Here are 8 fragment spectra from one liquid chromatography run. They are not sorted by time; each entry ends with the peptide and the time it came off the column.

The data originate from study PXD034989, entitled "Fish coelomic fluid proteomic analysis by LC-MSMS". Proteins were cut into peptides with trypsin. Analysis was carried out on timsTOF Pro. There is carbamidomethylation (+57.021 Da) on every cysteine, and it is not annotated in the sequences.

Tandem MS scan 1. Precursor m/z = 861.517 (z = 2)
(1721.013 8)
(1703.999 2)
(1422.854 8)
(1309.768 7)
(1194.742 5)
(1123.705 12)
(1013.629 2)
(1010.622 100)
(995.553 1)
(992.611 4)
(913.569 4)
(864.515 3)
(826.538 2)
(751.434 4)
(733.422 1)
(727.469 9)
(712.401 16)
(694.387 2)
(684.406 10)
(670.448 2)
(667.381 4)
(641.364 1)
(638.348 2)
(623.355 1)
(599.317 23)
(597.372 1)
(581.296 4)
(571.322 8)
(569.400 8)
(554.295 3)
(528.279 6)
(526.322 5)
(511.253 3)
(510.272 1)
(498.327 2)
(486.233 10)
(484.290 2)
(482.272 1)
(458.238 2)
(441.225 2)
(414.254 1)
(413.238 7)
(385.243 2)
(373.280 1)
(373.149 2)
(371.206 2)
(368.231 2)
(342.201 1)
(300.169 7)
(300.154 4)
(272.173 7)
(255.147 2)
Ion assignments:
1010.622: y(10)
599.317: b(5)
712.401: b(6)
1123.705: y(11)
684.406: a(6)
727.469: y(7)
571.322: a(5)
569.400: y(5)
1422.854: y(14)
272.173: a(2)
413.238: LLDA internal
300.169: b(2)
1309.768: y(13)
528.279: b(4)
1194.742: y(12)
300.154: LDA internal
913.569: y(9)
992.611: y(10)-H2O
826.538: y(8)
694.387: b(6)-H2O
670.448: y(6)
342.201: LLD internal
510.272: b(4)-H2O
995.553: b(9)
373.280: y(3)
Leading candidate: WLLDALPSVGTPVIIK 99%
Recorded at 94.5 min

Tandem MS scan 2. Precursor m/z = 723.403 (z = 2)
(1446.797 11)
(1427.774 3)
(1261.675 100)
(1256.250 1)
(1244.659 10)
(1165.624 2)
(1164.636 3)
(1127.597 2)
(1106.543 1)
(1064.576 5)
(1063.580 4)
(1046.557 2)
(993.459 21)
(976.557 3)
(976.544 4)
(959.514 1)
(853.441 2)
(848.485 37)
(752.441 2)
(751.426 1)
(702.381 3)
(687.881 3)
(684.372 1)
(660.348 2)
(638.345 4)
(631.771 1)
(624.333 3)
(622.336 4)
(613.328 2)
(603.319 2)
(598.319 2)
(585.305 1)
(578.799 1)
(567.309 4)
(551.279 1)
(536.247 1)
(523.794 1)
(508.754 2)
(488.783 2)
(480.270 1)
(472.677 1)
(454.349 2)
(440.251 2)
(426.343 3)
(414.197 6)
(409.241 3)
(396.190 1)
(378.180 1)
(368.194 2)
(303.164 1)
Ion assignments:
1261.675: y(12)
848.485: y(8)
1244.659: y(12)-NH3
414.197: PTSQ internal
1064.576: y(10) isotope
976.544: y(9)
1063.580: y(10)
567.309: y(5)
638.345: y(6)
622.336: y(12)-H2O++
687.881: y(13)++
624.333: PTSQPL internal
409.241: y(3)
1164.636: y(11)
440.251: PLASA internal
488.783: y(9)++
598.319: b(6)
1046.557: y(10)-NH3
751.426: y(7)
959.514: y(9)-NH3
480.270: y(9)-NH3++
Leading candidate: ALPTSQPLASAYVK 99%
Recorded at 51.1 min

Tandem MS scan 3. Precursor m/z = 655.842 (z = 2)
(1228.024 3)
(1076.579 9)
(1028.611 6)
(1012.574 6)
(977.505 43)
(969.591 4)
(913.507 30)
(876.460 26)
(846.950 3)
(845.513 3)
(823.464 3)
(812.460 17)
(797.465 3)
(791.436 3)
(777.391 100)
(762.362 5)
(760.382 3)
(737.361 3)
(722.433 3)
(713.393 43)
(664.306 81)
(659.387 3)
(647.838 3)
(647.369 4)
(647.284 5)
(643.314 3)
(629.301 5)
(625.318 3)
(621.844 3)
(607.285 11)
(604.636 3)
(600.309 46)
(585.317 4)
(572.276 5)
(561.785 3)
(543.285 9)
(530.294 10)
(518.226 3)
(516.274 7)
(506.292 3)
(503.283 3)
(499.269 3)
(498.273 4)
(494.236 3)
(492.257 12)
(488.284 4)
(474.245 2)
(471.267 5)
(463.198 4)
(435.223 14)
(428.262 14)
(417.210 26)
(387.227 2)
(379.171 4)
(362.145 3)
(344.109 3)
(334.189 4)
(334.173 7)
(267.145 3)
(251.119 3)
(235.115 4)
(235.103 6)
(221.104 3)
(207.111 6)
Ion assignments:
777.391: y(7)
664.306: y(6)
600.309: y(6)-CH4SO
977.505: y(9)
713.393: y(7)-CH4SO
913.507: y(9)-CH4SO
876.460: y(8)
417.210: b(4)-H2O
812.460: y(8)-CH4SO
435.223: b(4)
428.262: y(4)-CH4SO
492.257: y(4)
607.285: y(5)
543.285: y(5)-CH4SO
1076.579: y(10)
334.173: b(3)
516.274: b(5)-H2O
1012.574: y(10)-CH4SO
207.111: a(2)
647.284: y(6)-NH3
379.171: y(3)
647.369: b(6)
362.145: y(3)-NH3
474.245: y(4)-H2O
Leading candidate: SFVTVLGDLM[Oxidation]GR 99%
Recorded at 74.2 min

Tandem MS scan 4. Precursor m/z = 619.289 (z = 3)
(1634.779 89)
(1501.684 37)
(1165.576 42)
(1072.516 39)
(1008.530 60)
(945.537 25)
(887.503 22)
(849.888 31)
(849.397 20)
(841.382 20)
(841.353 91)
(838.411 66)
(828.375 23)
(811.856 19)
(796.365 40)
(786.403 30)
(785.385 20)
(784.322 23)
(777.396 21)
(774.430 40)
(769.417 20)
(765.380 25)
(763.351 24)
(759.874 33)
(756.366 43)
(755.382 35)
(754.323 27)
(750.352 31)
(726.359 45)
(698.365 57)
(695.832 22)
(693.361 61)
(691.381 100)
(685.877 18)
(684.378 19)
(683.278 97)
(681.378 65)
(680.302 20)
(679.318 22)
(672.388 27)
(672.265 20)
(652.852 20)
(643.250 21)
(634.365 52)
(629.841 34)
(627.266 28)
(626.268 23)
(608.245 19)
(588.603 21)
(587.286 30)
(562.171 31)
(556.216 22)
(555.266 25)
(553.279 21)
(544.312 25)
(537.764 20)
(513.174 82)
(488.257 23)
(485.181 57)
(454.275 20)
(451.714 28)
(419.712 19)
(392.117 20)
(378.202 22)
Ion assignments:
841.353: b(8)
1008.530: y(10)-CH4SO
698.365: y(6)
634.365: y(6)-CH4SO
726.359: y(13)++
1072.516: y(10)
755.382: y(7)
451.714: y(8)++
784.322: b(7)
378.202: y(7)++
849.397: y(15)++
454.275: y(4)
419.712: y(8)-CH4SO++
Leading candidate: SADMEHLGIM[Oxidation]GPM[Oxidation]IHGK 99%
Recorded at 38.1 min

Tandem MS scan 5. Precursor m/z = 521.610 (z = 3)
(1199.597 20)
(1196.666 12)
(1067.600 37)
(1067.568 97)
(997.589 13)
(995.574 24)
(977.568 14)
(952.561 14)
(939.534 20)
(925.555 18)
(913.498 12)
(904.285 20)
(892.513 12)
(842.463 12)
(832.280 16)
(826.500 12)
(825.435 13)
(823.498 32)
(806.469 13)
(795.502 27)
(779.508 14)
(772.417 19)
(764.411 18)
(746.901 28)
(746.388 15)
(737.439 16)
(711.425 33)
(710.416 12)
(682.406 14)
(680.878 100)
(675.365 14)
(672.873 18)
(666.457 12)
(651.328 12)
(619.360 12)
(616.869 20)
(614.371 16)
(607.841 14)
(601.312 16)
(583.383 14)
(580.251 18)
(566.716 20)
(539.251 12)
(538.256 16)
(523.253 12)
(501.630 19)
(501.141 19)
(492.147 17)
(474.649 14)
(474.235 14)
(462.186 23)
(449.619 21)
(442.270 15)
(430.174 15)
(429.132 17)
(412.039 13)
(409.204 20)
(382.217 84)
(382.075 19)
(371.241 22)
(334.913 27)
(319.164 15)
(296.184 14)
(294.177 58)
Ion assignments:
680.878: y(11)++
294.177: y(2)
409.204: y(3)
764.411: y(6)
601.312: b(5)
538.256: y(4)
746.388: y(12)++
607.841: y(10)-NH3++
651.328: y(5)
Leading candidate: AMELRPTLIEDFK 99%
Recorded at 68.0 min

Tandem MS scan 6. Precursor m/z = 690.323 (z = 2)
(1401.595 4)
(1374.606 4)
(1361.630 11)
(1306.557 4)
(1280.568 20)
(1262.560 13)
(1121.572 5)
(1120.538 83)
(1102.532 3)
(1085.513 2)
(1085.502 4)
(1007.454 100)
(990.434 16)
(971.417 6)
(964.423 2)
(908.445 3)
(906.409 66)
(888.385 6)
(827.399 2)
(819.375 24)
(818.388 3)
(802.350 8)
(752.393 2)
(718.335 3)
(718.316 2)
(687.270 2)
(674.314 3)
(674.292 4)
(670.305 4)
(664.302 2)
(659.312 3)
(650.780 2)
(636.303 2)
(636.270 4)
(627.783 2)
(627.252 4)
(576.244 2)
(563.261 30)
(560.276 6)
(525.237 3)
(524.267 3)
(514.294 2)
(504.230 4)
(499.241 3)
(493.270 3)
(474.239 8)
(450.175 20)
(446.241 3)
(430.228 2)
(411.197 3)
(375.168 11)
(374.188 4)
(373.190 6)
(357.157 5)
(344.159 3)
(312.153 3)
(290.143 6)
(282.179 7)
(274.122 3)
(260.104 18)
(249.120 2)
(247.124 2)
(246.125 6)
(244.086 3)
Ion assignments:
1007.454: y(8)
1120.538: y(9)
906.409: y(7)
563.261: y(4)
819.375: y(6)
450.175: y(3)
1280.568: y(10)
260.104: b(2)
990.434: y(8)-NH3
1262.560: y(10)-H2O
375.168: CLT internal
474.239: b(4)
802.350: y(6)-NH3
373.190: b(3)
290.143: y(2)
888.385: y(7)-H2O
246.125: CL-CO internal
357.157: CLT-H2O internal
674.292: y(5)-NH3
504.230: y(8)++
446.241: a(4)
274.122: CL internal
1102.532: y(9)-H2O
430.228: LTSQ internal
Leading candidate: VCLTSQQICDR 99%
Recorded at 30.9 min

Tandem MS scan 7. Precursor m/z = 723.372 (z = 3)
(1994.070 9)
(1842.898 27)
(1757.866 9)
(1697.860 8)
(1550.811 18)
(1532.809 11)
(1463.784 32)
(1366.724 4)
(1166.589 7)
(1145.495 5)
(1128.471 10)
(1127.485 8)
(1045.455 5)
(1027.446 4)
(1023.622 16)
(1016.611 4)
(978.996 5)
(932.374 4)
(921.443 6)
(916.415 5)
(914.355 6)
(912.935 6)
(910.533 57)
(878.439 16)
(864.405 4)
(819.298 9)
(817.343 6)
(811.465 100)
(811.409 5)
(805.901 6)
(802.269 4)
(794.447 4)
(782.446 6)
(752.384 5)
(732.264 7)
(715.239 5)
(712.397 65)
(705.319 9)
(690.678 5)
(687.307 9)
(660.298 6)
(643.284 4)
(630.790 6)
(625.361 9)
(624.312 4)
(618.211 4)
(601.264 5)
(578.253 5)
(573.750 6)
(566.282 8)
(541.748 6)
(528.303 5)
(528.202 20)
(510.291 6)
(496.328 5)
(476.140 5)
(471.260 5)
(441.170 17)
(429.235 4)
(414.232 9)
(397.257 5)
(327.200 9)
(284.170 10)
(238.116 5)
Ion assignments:
811.465: y(7)
712.397: y(6)
910.533: y(8)
1463.784: y(13)
1550.811: y(14)
441.170: PNND internal
1023.622: y(9)
1532.809: y(14)-H2O
284.170: y(2)
1128.471: b(11)-NH3
327.200: b(3)
625.361: y(5)
687.307: b(7)-H2O
414.232: b(4)
705.319: b(7)
1697.860: y(15)
1127.485: b(11)-H2O
921.443: y(17)++
912.935: y(17)-NH3++
496.328: y(4)
601.264: b(6)-NH3
471.260: b(5)
916.415: b(9)
397.257: y(3)
1145.495: b(11)
429.235: SEVI internal
1366.724: y(12)
794.447: y(7)-NH3
Leading candidate: VNLSGM[Oxidation]SPNNDLVVSEVIHK 99%
Recorded at 60.2 min

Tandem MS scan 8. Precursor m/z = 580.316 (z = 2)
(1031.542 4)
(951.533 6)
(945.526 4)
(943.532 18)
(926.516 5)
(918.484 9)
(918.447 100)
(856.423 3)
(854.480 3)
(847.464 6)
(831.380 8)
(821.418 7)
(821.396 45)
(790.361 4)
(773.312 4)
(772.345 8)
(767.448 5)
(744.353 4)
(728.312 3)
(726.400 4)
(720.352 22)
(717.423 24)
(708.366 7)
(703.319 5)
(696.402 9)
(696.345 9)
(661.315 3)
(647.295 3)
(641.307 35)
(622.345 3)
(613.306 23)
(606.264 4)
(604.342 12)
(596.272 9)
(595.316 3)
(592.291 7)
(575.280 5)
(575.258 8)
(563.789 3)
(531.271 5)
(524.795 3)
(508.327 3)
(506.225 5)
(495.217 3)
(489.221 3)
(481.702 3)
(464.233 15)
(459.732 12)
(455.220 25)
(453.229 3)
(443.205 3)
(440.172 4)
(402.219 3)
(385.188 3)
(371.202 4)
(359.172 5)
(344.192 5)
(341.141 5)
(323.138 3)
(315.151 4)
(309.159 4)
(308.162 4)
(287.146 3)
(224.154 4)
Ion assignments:
918.447: y(7)
821.396: y(6)
641.307: PTQQW internal
720.352: y(5)
464.233: y(3)
459.732: y(7)++
696.402: b(6)
772.345: PTQQWM internal
575.258: y(4)-NH3
592.291: y(4)
703.319: y(5)-NH3
1031.542: y(8)
443.205: QQW internal
Leading candidate: KIPTQQWMK 99%
Recorded at 26.1 min